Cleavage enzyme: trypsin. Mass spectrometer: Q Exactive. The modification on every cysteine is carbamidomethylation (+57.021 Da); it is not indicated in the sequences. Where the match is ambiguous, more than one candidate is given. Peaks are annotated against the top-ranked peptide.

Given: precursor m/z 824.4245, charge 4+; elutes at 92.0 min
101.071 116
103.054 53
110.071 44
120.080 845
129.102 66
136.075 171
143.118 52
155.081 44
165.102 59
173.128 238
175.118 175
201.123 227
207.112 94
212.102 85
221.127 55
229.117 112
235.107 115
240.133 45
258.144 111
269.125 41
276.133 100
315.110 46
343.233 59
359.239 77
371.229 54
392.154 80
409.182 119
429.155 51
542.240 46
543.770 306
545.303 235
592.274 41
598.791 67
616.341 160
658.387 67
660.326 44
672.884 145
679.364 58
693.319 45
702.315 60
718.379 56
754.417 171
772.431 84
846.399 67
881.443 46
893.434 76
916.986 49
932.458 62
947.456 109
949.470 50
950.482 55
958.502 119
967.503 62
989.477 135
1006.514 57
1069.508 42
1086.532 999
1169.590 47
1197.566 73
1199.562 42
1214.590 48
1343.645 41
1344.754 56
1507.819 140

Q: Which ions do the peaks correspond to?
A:
175.118: y1
359.239: y3
545.303: y5
658.387: y6
772.431: y7
932.458: y8
989.477: y9
1086.532: y10
543.770: y10^2+
1214.590: y11
201.123: b2
258.144: b3
371.229: b4
616.341: b12^2+
1344.754: b13
672.884: b13^2+
1507.819: b14
754.417: b14^2+
916.986: b18^2+
967.503: b19^2+
1069.508: y10-17
1197.566: y11-17
598.791: y11-18^2+
1343.645: y12-18
1199.562: y22-17^2+
240.133: b3-18
958.502: b19-18^2+
173.128: a2
343.233: a4
155.081: int(PG)
212.102: int(PN)
229.117: int(DI)
269.125: int(PNG)
276.133: int(FQ)
315.110: int(PGC)
409.182: int(GHVD)
429.155: int(PGCN)
542.240: int(PGCNI)
101.071: immonium Q
110.071: immonium H
120.080: immonium F
136.075: immonium Y

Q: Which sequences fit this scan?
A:
1. SIGIQKPVGHVDIYPNGGTFQPGCNIGEAIR - 99%